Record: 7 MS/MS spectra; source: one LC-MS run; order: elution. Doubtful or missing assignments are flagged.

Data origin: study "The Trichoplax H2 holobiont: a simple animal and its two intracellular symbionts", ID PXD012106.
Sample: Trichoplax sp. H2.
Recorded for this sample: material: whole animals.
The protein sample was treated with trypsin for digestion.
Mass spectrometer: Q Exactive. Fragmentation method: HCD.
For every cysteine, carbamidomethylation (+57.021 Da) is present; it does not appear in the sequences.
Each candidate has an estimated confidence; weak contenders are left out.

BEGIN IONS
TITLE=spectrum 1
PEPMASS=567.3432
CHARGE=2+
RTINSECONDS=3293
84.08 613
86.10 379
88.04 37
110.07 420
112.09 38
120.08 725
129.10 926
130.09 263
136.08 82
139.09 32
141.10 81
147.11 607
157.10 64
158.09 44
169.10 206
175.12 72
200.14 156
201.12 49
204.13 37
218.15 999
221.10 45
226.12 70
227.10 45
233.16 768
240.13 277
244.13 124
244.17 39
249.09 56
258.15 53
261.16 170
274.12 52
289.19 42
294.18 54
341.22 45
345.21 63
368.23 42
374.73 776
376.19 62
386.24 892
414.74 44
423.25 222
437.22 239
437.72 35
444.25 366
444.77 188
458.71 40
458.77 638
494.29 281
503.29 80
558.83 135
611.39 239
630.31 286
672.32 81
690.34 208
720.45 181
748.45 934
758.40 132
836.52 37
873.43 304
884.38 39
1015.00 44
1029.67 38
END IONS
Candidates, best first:
- RLEIVHPAAK (0.80)
Peaks accounted for: 84.08 is imm K-NH3, 86.10 is imm L/I, 110.07 is imm H, 112.09 is imm R-NH3, 129.10 is y1-H2O, 130.09 is y1-NH3, 141.10 is internal-PA-CO, 147.11 is y1, 169.10 is internal-PA, 200.14 is y2-H2O, 201.12 is y2-NH3, 218.15 is y2, 240.13 is internal-PAA, 289.19 is y3, 368.23 is y7²⁺, 374.73 is b6²⁺, 386.24 is y4, 414.74 is b7-NH3²⁺, 423.25 is b7²⁺, 458.77 is b8²⁺, 494.29 is b9²⁺, 558.83 is p-NH3²⁺, 611.39 is b5, 720.45 is a6, 748.45 is b6
Likely interfering peptide: FLDKGEPEAK/2 at m/z 567.30, with 261.16 is b2, 376.19 is b3, 444.25 is y4, 630.31 is y6, 690.34 is b6, 758.40 is y7, 873.43 is y8

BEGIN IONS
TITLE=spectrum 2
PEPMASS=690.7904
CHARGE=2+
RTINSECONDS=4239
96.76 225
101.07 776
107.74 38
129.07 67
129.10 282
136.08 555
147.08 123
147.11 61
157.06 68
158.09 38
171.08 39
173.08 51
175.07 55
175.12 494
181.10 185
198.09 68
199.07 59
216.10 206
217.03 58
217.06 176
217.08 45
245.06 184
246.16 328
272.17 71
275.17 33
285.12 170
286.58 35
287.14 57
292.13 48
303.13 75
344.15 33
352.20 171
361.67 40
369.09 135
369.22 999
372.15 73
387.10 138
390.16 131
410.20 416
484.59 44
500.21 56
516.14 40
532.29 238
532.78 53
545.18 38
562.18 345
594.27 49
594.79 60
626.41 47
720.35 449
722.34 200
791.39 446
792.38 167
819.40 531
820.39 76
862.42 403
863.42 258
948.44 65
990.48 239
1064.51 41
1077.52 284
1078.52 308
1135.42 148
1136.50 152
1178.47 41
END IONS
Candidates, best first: unidentified

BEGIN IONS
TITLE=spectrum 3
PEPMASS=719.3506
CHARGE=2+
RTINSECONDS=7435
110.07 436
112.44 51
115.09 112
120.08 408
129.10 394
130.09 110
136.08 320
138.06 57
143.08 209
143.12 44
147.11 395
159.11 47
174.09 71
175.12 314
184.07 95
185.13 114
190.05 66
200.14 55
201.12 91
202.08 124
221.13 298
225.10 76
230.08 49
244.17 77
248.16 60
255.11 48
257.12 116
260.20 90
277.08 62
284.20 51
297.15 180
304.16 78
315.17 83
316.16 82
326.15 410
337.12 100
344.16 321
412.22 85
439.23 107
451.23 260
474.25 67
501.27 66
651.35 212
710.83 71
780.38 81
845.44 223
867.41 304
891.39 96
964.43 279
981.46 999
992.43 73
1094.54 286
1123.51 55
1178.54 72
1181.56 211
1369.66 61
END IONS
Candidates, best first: unknown

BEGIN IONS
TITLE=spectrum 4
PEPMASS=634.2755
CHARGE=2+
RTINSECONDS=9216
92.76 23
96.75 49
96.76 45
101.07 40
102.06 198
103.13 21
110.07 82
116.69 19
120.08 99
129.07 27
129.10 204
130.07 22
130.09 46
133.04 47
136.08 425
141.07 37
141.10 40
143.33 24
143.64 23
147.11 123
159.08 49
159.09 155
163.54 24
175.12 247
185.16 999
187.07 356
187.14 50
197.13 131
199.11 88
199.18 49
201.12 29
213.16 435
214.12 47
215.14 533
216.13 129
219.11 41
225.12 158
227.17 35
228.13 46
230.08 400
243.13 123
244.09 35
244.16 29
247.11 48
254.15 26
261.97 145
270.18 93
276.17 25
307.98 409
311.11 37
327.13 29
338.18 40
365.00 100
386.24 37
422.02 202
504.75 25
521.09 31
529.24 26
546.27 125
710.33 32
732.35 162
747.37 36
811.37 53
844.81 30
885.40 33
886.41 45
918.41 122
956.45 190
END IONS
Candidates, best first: no reliable match

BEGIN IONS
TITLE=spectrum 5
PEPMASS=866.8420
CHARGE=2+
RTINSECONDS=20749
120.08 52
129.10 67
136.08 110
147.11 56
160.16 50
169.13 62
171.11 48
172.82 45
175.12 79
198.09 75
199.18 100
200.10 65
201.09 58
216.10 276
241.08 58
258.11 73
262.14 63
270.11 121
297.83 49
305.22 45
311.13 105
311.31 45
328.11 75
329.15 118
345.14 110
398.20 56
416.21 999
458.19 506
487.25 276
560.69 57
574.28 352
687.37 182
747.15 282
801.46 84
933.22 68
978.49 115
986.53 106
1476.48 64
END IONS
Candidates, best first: unassigned

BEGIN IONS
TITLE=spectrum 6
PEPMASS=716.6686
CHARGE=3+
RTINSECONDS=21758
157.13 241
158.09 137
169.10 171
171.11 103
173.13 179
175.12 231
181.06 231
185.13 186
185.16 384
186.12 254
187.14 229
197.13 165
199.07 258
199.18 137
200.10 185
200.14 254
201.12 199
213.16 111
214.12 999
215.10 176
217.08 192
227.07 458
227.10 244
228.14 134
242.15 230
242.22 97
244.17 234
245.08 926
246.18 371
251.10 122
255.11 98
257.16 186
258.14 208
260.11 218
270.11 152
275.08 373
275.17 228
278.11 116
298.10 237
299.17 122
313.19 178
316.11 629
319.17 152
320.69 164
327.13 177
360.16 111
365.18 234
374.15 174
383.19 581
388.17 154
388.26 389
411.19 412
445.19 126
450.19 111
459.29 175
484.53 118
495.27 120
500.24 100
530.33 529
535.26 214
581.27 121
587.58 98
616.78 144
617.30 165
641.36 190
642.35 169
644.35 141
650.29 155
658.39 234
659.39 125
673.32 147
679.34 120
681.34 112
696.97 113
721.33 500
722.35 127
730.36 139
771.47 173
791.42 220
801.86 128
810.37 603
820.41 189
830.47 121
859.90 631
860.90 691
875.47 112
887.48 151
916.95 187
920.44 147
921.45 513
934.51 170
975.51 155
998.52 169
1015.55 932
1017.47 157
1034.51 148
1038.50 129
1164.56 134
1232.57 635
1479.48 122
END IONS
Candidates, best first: unknown

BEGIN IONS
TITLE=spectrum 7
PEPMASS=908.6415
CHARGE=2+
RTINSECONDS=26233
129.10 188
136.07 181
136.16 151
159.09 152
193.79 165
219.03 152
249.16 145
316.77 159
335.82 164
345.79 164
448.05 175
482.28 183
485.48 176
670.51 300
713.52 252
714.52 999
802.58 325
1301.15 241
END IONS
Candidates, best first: no reliable match